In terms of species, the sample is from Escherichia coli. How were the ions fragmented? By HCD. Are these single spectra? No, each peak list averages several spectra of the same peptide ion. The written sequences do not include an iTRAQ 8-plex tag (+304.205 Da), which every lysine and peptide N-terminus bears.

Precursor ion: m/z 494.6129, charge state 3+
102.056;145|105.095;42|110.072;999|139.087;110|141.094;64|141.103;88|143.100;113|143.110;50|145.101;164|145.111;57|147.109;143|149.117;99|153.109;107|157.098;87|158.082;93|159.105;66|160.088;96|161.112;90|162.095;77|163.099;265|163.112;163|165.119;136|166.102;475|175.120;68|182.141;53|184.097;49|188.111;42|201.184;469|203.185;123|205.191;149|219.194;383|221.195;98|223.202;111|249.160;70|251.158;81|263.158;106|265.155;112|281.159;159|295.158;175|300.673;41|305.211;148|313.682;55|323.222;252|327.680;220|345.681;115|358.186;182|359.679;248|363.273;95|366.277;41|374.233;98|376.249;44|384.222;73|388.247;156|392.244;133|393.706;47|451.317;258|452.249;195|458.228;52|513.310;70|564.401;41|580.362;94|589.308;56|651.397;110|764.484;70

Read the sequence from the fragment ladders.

Converting the precursor at m/z 494.6129 (3+) to neutral mass gives 1480.817 Da.

y series read C-terminus first; origin at water plus a proton (19.018):
y1 451.317: +432.299 = K(+304.21)
y2 580.362: +129.045 = E
y3 651.397: +71.035 = A
y4 764.484: +113.087 = L/I
Going from the last y ion to the whole peptide (MH+): 717.34 = a gap of unknown composition

b series, reading in from the N-terminus, initial value a proton (1.007):
b1 452.249: +451.242 = M(+15.99) with the terminal +304.21
b2 589.308: +137.059 = H

Given the precursor mass, the b ion at 589.308 and the y ion at 764.484 break bonds that are 129.04 apart: E

M(ox)HELAEK is the matched peptide, and its calculated mass is 1480.817 Da. The mass differences alone cannot distinguish L from I.

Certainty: 99%
Identified fragments:
ion	m/z
imm(E)	102.056
imm(H)	110.072
b2^2	295.158
tag ion	305.211
b3^2	359.679
y4-NH3^2	374.233
y1	451.317
b1	452.249
y2	580.362
b2	589.308
y3	651.397
y4	764.484